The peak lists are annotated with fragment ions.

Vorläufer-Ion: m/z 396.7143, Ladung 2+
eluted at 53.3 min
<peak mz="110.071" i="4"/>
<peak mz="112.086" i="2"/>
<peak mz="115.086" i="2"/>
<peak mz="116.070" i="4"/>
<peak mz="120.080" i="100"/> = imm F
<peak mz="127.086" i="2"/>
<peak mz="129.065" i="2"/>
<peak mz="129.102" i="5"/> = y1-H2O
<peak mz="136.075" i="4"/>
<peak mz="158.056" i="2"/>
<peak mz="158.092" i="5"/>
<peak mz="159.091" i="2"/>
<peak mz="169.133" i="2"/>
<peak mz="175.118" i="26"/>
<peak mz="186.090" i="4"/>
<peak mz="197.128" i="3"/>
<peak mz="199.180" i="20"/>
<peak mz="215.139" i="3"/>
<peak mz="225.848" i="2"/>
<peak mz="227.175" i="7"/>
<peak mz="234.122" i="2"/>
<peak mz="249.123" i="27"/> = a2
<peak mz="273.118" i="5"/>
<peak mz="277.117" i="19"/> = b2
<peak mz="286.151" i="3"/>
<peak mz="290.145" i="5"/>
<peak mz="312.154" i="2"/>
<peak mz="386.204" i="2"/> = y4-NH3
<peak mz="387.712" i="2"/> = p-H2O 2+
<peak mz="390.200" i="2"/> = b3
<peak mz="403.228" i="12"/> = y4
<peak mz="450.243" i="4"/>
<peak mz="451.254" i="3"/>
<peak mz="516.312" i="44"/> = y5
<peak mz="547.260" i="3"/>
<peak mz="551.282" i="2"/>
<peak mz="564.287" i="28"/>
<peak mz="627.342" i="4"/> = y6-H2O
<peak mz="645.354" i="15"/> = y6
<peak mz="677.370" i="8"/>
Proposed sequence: FEIGQAK [medium]

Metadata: The sample originates from Homo sapiens. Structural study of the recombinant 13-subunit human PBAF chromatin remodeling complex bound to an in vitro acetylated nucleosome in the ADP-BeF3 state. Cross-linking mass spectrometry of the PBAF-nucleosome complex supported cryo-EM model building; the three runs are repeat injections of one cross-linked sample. Experimental condition: strain: Expi293F; material: purified recombinant PBAF complex bound to acetylated nucleosome; treatment: DSS cross-linking with ADP-BeF3. Digested with trypsin. MS/MS on Q Exactive, fragmentation by HCD.